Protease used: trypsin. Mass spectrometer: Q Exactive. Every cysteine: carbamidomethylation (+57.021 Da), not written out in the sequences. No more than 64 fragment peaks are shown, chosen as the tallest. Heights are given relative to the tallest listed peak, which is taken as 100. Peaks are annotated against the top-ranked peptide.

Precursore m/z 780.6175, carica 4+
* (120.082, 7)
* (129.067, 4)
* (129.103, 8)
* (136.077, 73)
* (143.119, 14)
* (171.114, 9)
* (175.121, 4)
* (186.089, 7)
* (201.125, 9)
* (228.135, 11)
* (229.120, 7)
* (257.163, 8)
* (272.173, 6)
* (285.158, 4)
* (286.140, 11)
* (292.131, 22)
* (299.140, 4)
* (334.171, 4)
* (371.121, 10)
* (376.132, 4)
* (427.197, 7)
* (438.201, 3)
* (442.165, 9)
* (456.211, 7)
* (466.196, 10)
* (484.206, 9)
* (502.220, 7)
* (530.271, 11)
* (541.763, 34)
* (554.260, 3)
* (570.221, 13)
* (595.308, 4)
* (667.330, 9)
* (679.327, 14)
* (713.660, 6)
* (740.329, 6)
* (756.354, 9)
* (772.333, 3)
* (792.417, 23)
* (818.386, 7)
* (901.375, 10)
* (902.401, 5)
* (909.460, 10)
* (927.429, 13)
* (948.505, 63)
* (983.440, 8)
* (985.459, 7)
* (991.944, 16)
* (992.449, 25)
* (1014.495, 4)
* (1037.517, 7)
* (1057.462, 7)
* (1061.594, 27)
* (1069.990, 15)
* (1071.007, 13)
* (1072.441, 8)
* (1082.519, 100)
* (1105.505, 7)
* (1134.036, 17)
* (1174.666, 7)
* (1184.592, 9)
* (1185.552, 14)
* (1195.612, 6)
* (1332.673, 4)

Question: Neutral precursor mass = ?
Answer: A neutral mass of 3118.441 Da follows from (m/z − 1.00728) × 4.

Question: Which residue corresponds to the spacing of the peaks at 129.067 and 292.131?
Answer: The distance between the peaks is 163.064, which fits the residue mass of tyrosine (Y), 163.063.

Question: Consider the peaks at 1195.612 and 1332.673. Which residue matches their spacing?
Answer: The residue matching the gap of 137.061 is histidine (H), residue mass 137.059.

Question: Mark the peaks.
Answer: y1 at 175.12, y2 at 272.17, y5 at 530.27, y6 at 667.33, y6 2+ at 334.17, y10 at 985.46, y11 at 1082.52, y11 2+ at 541.76, y12 at 1195.61, y13 at 1332.67, y16 2+ at 818.39, y18 2+ at 927.43, y19 2+ at 991.94, y21 2+ at 1069.99, y21 3+ at 713.66, y22 2+ at 1105.51, y23 2+ at 1134.04, y23 3+ at 756.35, b2 at 129.07, b3 at 292.13, b5 at 570.22, b7 at 740.33, y9-NH3 2+ at 456.21, y19-NH3 2+ at 983.44, internal IG-CO at 143.12, internal IG at 171.11, internal GAG at 186.09, internal DI-CO at 201.13, internal GIG at 228.14, internal DI at 229.12, internal GAGV at 285.16, internal DIG at 286.14, internal YYD at 442.17, imm F at 120.08, imm Y at 136.08, y19 2+ 13C at 992.45

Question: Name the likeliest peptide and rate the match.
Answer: AGYYDIGIGAGVESMSTDHIPGGGFHGSNPR [firm]

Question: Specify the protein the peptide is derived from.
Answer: 3-ketoacyl-CoA thiolase 5, peroxisomal (KAT5, Q570C8), residues 153 to 183; number of other genes with the same peptide: 3.